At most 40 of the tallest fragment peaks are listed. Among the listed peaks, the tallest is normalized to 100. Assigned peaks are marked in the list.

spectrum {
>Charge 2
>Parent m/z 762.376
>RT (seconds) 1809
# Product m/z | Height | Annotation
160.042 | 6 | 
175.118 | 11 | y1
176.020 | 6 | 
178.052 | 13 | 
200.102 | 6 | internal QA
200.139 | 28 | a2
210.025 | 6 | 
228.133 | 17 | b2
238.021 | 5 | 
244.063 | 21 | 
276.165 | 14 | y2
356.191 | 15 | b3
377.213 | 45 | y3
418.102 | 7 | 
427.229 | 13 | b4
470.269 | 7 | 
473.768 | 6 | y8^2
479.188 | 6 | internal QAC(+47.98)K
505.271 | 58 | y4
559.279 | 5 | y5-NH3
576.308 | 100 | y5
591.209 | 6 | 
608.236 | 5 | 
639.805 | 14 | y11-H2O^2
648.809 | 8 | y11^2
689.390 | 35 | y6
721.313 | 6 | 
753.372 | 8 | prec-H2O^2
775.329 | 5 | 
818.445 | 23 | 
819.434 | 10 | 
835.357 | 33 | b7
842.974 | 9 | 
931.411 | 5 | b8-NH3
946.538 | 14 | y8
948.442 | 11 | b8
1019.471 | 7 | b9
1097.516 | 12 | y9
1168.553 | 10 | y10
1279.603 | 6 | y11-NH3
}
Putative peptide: NIQAC(+47.98)KELAQTTR
Match confidence: good
Mods: trioxidation on C5
Theoretical neutral mass: 1522.7410 Da
Backbone bonds with an ion: 10 of 12
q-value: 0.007
From protein: T-complex protein 1 subunit theta (CCT8, P50990)
Position in protein: 32-44
Protein's organism: Homo sapiens
Residues whose order the peaks leave open: N1-I2, K6-E7

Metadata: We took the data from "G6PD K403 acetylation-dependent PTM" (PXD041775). Taxonomy: Homo sapiens. Experimental condition: strain: HEK293T; material: immunoprecipitated Flag-tagged G6PD (gel band); extract: anti-Flag immunoprecipitation, in-gel tryptic digest. Proteolysis was carried out with trypsin. Instrument: Q Exactive (fragmentation by HCD).